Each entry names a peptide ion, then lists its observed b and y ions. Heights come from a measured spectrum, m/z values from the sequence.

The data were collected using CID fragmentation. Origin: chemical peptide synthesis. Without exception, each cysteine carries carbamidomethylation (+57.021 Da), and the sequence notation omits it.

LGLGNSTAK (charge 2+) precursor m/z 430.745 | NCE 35
[147.113,0.030] y1 | [171.113,0.230] b2 | [218.150,0.030] y2
[284.197,0.150] b3 | [319.198,0.050] y3 | [341.218,0.030] b4
[345.693,0.610] y7^2+ | [374.203,0.040] y8^2+ | [406.230,0.060] y4
[455.261,0.010] b5 | [520.273,0.130] y5 | [577.294,1.000] y6
[690.378,0.680] y7 | [714.378,0.020] b8 | [747.400,0.630] y8

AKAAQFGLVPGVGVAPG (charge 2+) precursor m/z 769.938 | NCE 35
[244.129,0.040] y3 | [400.219,0.020] y5 | [470.272,0.010] b5
[556.309,0.010] y7 | [570.332,0.020] b12^2+ | [598.843,0.030] b13^2+
[617.341,0.040] b6 | [648.377,0.180] b14^2+ | [653.362,0.910] y8
[674.362,0.020] b7 | [683.896,0.910] b15^2+ | [732.422,0.100] b16^2+
[734.420,0.020] y16^2+ | [752.430,0.180] y9 | [787.446,0.130] b8
[886.515,1.000] b9 | [922.536,0.030] y11 | [983.567,0.020] b10
[1040.589,0.010] b11 | [1069.604,0.030] y12 | [1139.657,0.110] b12
[1196.679,0.020] b13 | [1197.663,0.020] y13 | [1295.747,0.220] b14
[1366.784,0.520] b15

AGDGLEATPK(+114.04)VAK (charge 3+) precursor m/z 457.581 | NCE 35
[147.113,0.020] y1 | [218.150,0.040] y2 | [244.093,0.100] b3
[301.114,0.030] b4 | [317.218,0.060] y3 | [328.708,0.830] y5^2+
[379.232,0.240] y6^2+ | [414.198,0.110] b5 | [414.751,0.180] y7^2+
[479.272,0.120] y8^2+ | [527.762,0.050] b10^2+ | [535.814,0.100] y9^2+
[543.241,0.110] b6 | [559.356,0.030] y4 | [564.325,0.390] y10^2+
[577.296,0.020] b11^2+ | [612.815,0.650] b12^2+ | [614.278,0.260] b7
[621.838,1.000] y11^2+ | [650.349,0.950] y12^2+ | [656.409,0.710] y5
[715.326,0.090] b8 | [757.457,0.080] y6 | [828.494,0.070] y7
[957.536,0.020] y8

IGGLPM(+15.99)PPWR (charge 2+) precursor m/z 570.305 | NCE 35
[171.113,0.020] b2 | [228.134,0.130] b3 | [341.218,0.200] b4
[400.200,0.200] y6^2+ | [456.742,0.020] y7^2+ | [485.252,0.020] y8^2+
[513.763,0.020] y9^2+ | [555.304,0.100] y4 | [585.307,0.070] b6
[702.339,0.010] y5 | [799.392,1.000] y6 | [969.497,0.020] y8
[1026.519,0.020] y9

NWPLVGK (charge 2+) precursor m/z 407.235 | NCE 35
[204.134,0.020] y2 | [301.130,0.440] b2 | [350.213,0.060] y6^2+
[398.182,0.030] b3 | [513.340,1.000] y5 | [610.335,0.010] b5
[699.419,0.010] y6